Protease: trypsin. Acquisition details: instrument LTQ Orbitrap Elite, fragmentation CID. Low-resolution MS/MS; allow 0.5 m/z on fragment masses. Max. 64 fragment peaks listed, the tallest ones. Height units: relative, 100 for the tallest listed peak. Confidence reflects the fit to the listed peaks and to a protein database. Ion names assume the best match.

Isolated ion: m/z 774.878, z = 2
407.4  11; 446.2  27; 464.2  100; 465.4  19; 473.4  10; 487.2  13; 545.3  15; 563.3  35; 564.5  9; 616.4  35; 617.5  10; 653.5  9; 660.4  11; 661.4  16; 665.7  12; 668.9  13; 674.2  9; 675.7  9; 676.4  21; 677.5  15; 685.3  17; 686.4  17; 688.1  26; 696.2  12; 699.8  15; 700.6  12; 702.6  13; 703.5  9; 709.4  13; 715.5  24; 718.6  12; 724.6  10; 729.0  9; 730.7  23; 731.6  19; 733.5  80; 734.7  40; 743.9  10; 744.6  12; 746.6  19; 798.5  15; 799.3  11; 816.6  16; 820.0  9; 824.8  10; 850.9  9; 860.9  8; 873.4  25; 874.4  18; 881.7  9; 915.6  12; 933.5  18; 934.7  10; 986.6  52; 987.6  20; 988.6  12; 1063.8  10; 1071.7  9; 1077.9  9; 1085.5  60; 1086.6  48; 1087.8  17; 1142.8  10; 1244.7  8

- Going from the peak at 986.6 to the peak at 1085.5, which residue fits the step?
  A difference of 98.9 is observed; it matches valine (V), residue mass 99.1.

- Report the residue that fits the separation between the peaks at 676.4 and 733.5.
  Gap: 57.1 | Match: glycine (G) | Residue mass: 57.0

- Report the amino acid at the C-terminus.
  That is arginine (R).

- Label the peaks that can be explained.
  464.2 y4
733.5 y7
1085.5 b10
986.6 b9
1086.6 b10 13C
616.4 b5
563.3 y5
873.4 b8
715.5 y7-H2O
676.4 y6
987.6 b9 13C
465.4 y4 13C
874.4 b8 13C
933.5 y9
685.3 b6-H2O
661.4 y12++
798.5 b7-H2O
487.2 b4
915.6 y9-H2O
718.6 y13++
407.4 y3
617.5 b5 13C
564.5 y5 13C

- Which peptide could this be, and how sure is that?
  (+42.01)-ANMQESLGLVGTMR
Match confidence: very high, 99%

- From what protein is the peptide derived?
  Guanine nucleotide-binding protein subunit beta-like protein A (A0A3B5Y5J8, Triticum aestivum), residues 2 to 15.